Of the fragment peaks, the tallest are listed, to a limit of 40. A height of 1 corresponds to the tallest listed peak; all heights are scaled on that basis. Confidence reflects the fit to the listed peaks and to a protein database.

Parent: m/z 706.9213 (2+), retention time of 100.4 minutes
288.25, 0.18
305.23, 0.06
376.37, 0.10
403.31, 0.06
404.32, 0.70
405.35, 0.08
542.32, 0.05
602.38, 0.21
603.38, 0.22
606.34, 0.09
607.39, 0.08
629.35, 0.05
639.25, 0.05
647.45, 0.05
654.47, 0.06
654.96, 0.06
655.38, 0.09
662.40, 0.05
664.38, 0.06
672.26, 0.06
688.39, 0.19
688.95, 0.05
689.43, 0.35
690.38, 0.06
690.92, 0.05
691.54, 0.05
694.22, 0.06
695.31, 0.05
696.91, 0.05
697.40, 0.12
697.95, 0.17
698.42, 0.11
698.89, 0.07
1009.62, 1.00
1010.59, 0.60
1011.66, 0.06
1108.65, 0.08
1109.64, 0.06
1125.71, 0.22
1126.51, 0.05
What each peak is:
| m/z | ion |
|---|---|
| 1009.62 | y9 |
| 404.32 | b1 |
| 1125.71 | b8 |
| 288.25 | y2 |
| 697.95 | precursor-H2O^2 |
| 376.37 | a1 |
| 1108.65 | b8-NH3 |
| 405.35 | b1 13C |
| 1109.64 | b8-NH3 13C |
| 403.31 | y3 |
| 629.35 | y5 |
Peptide: [iTRAQ8plex]-VPLVAPEDLR, 0.90
Chemical formula: C57[13C]7H109N16[15N]O18
Intensity explained: 47%
Cleavages seen: 4 of 9
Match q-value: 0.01
Neutral mass: 1411.828 Da

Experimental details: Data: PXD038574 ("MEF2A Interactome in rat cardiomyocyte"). The origin of the sample is Rattus norvegicus. Sample conditions: strain: Sprague Dawley; material: primary neonatal cardiomyocytes; treatment: anti-Flag immunoprecipitation; medium: DMEM/F12 with 10% fetal bovine serum; mixed conditions: 3 Flag-MEF2A transfected and 3 non-transfected control IPs. The peptides result from digestion with trypsin. Tandem mass spectra were obtained on Orbitrap Fusion by means of CID fragmentation. Fragment masses are of low resolution, good to about 0.5 m/z.